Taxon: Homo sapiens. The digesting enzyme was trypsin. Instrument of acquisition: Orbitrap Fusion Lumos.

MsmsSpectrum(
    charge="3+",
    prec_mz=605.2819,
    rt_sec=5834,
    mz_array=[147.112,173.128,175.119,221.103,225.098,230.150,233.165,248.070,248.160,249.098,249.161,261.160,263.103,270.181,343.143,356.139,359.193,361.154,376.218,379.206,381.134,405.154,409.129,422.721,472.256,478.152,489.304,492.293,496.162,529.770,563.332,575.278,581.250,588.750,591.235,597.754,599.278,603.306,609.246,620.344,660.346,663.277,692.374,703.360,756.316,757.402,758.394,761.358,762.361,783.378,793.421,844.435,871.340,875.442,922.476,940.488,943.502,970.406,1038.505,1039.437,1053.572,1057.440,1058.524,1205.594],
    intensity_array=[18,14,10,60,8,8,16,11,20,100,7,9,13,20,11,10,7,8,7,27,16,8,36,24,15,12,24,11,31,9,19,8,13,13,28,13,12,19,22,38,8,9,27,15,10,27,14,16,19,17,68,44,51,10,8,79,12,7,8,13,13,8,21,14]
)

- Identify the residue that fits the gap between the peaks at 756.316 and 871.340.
  Gap 115.024: aspartate (D), residue mass 115.027.

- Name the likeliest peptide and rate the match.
  [Gln->pyro-Glu]-QHC[Carbamidomethyl]SLFDVSHMLQTK (confident)

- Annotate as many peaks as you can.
  249.098 is b2, 221.103 is a2, 871.340 is b7, 844.435 is y7, 620.344 is y5, 409.129 is b3, 496.162 is b4, 591.235 is b5-H2O, 379.206 is y6++, 757.402 is y6, 422.721 is y7++, 489.304 is y4, 609.246 is b5, 1058.524 is y9, 248.160 is y2, 603.306 is y10++, 147.112 is y1, 783.378 is y13++, 381.134 is a3, 233.165 is int(LF-CO), 703.360 is y12++, 472.256 is y8++, 1205.594 is y10, 597.754 is b10++, 1039.437 is b9-H2O, 581.250 is a5, 263.103 is int(FD), 588.750 is b10-H2O++, 943.502 is y8, 599.278 is precursor-H2O+++, 478.152 is b4-H2O, 248.070 is int(C[Carbamidomethyl]S), 343.143 is int(C[Carbamidomethyl]SL-H2O), 356.139 is int(SHM), 756.316 is b6, 663.277 is b11++, 529.770 is y9++, 261.160 is int(LF), 361.154 is int(C[Carbamidomethyl]SL), 230.150 is y2-H2O, 1057.440 is b9, 225.098 is int(SH), 376.218 is y3, 359.193 is y3-NH3, 970.406 is b8
Likely co-fragmented peptide: GVIFTEAFVAR [z=2] - 175.119 is y1, 270.181 is b3, 492.293 is y4, 563.332 is y5, 692.374 is y6, 793.421 is y7, 940.488 is y8, 1053.572 is y9